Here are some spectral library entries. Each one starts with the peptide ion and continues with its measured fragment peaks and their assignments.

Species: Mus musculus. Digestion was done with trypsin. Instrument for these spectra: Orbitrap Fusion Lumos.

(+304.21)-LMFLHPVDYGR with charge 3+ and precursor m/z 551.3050
101.072 (7.3)
104.054 (6.3) "imm M"
110.072 (100.0) "imm H"
120.081 (42.0) "imm F"
136.076 (24.8) "imm Y"
155.082 (6.8)
169.135 (9.7)
175.120 (18.4) "y1"
207.645 (6.6)
219.115 (8.9)
230.171 (22.8)
278.186 (6.7)
305.216 (37.8) "intact tag"
361.223 (6.3)
376.290 (31.0)
390.307 (9.5) "a1"
395.207 (21.1) "y3"
404.219 (6.5)
404.285 (87.9)
414.283 (9.3)
418.300 (34.9) "b1"
436.256 (18.5)
442.278 (24.5)
451.324 (20.2)
510.233 (6.5) "y4"
523.357 (15.6)
531.392 (10.9)
535.327 (12.6)
549.340 (25.1) "b2"
555.361 (14.1)
592.348 (43.6)
663.410 (9.0)
668.424 (8.7) "a3"
696.408 (21.9) "b3"
697.387 (6.3)
706.356 (30.9) "y6"
807.431 (7.4)
809.502 (7.2) "b4"
848.503 (8.8)
966.474 (7.8)
Assignment confidence: 99%

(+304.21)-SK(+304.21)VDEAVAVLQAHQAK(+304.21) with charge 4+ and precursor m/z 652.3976
101.072 (9.8) "imm Q"
110.072 (83.1) "imm H"
209.105 (7.7) "internal AH"
230.171 (20.4)
242.152 (8.0) "internal LQ"
266.126 (8.1) "internal HQ"
281.180 (9.1)
305.215 (11.4) "intact tag"
331.197 (14.0)
332.198 (19.2)
333.211 (47.7)
334.214 (52.9)
337.165 (6.9) "internal QAH"
376.727 (6.8)
388.288 (7.2)
394.245 (14.5) "y4^2"
451.322 (32.4) "y1"
455.303 (10.5)
456.302 (11.6)
457.314 (7.5)
458.316 (12.5)
519.829 (22.9) "b4^2"
522.360 (52.5) "y2"
584.349 (28.9) "b5^2"
605.865 (8.5)
606.358 (7.1)
619.868 (63.5) "b6^2"
632.398 (7.5)
633.392 (16.2) "y3-NH3"
650.416 (32.7) "y3"
655.412 (6.8)
669.402 (56.1) "b7^2"
704.922 (100.0) "b8^2"
754.456 (43.7) "b9^2"
787.479 (15.9) "y4"
811.003 (11.9) "b10^2"
858.525 (10.3)
1148.660 (7.0)
1149.659 (8.9)
1254.736 (7.3)
Assignment confidence: 99%